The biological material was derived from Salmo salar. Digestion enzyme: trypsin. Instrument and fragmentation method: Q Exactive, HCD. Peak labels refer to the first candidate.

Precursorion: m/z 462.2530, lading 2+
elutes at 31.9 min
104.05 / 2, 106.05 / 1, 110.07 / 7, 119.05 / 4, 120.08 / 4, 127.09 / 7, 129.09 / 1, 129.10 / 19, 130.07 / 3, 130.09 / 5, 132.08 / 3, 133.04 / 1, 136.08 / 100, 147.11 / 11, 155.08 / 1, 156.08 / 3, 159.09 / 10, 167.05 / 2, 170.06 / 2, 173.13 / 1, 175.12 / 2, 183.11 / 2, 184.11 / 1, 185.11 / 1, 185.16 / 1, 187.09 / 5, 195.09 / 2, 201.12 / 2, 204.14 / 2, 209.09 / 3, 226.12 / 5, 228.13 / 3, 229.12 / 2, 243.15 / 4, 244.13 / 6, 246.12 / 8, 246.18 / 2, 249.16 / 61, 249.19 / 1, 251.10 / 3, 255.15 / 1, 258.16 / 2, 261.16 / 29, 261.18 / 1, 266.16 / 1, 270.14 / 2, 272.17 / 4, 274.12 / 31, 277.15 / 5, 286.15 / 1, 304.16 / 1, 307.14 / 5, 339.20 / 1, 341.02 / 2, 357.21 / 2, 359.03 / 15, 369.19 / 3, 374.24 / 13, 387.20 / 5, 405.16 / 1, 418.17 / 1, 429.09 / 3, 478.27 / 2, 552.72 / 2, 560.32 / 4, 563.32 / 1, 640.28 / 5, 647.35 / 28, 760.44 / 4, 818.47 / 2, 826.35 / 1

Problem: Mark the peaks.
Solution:
  147.11 y1 +K
  261.16 y2 +N
  374.24 y3 +I
  560.32 y4 +W
  647.35 y5 +S
  760.44 y6 +I
  277.15 b2 +YI
  129.10 y1-H2O
  130.09 y1-NH3
  243.15 y2-H2O
  244.13 y2-NH3
  357.21 y3-NH3
  249.16 a2
  173.13 int IS-CO
  183.11 int IS-H2O
  201.12 int IS
  228.13 int IN
  246.12 int SW-CO
  274.12 int SW
  369.19 int ISW-H2O
  387.20 int ISW
  136.08 imm. Y
  159.09 imm. W

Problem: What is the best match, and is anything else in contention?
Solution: YISWINK (99%)

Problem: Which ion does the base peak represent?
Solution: m/z 136.08 is due to imm. Y, that is, the immonium ion of tyrosine.

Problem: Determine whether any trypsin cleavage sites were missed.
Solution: None.

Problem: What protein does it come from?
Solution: complement subcomponent C1r (c1r, A0ABM3DC40), residues 695 to 701; it is shared, with other genes numbering 1.